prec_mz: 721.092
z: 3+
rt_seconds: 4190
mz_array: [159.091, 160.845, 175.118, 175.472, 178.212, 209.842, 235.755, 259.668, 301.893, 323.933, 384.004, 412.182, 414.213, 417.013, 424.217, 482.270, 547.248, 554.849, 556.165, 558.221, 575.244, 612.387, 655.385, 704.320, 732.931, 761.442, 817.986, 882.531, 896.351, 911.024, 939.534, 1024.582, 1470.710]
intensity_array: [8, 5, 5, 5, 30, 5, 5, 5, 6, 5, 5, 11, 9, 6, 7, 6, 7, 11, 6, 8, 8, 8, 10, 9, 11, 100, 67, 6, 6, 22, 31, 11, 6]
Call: LGLGWLGGGLEALRIPAAVAAR, 0.90
Formula: C99H165N29O25
Share of listed intensity explained: 63%
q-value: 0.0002
Neutral mass: 2160.254 Da
Assignments:
ion	m/z
imm W	159.09
y1	175.12
internal-GLGW	414.21
y11++	554.85
y7	655.39
y15++	732.93
y16++	761.44
y17++	817.99
y18++	911.02
y19++	939.53
y21++	1024.58

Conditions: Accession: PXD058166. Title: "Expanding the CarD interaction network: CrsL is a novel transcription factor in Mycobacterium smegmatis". Material from Mycolicibacterium smegmatis was analysed. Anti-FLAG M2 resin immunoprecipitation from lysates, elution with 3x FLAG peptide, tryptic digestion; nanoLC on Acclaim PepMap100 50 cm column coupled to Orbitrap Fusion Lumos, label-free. The sample was digested using trypsin. Measured on Orbitrap Fusion Lumos (HCD).